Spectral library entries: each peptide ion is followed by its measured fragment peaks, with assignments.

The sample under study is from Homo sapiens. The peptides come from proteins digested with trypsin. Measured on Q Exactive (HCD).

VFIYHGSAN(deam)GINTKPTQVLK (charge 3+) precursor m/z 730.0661
155.082 6
158.092 7
159.092 8
171.077 9
171.113 12
175.119 16
181.097 10
186.087 10
186.123 9
189.087 24
195.089 7
216.098 7 int GSA
217.082 37
219.149 35 a2
228.134 7
230.151 9
247.144 63 b2
256.145 7
258.144 7
260.197 18 y2
283.141 13
284.139 8
299.172 11
301.126 14
309.156 13 int PTQ-18
327.167 24 int PTQ
360.228 15 b3
377.204 6
426.237 19 int PTQV
458.272 17
465.775 10
468.185 9
490.286 8
492.272 6
539.321 6 int PTQVL
555.970 10
571.362 11
593.305 8
632.356 9 a5
657.371 6 y12^2
660.350 11 b5
670.431 9
671.362 9
678.360 12
685.425 57 y6
717.374 7 b6
735.369 10
764.922 9 y15^2
799.419 8
813.518 8 y7
833.466 12
833.946 8
870.453 14
875.440 7 b8
877.401 11
904.481 7
914.576 9 y8
930.541 100
990.461 10 b9
1005.456 8
1028.625 9
1047.490 15 b10
1160.584 19 b11
1185.603 8
Probability correct: 0.98

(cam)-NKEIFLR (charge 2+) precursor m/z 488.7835
69.823 12
70.066 24
72.081 45
74.061 21
84.045 15 imm(E-18)
84.081 100 imm(K-17)
86.097 71 imm(L/I)
87.056 5 imm(N)
101.071 18
101.108 8 imm(K)
102.055 9 imm(E)
110.072 9
112.087 4 imm(R-17)
120.081 73 imm(F)
127.050 33
129.102 84
130.086 16
136.075 18
141.102 5
143.118 6
144.077 7 a1
145.061 17
147.113 22
157.133 5
158.092 8 y1-17
169.097 7
175.119 42 y1
181.097 5
186.087 5
186.123 5
187.144 25
196.107 8
209.092 27
215.139 6
228.134 7
238.118 9
240.134 5
241.130 10
243.133 4
246.181 6
255.145 8
261.158 7
268.129 5
271.176 6 y2-17
283.140 6 b2-17
288.203 7 y2
343.209 6
408.244 9
418.243 7 y3-17
435.271 15 y3
458.236 5
469.314 5
548.355 30 y4
566.329 5
583.354 7
630.284 10
659.387 10 y5-18
667.339 5
677.397 49 y5
701.319 6
730.418 6
805.489 6 y6
815.477 16
847.503 8
Probability correct: 0.90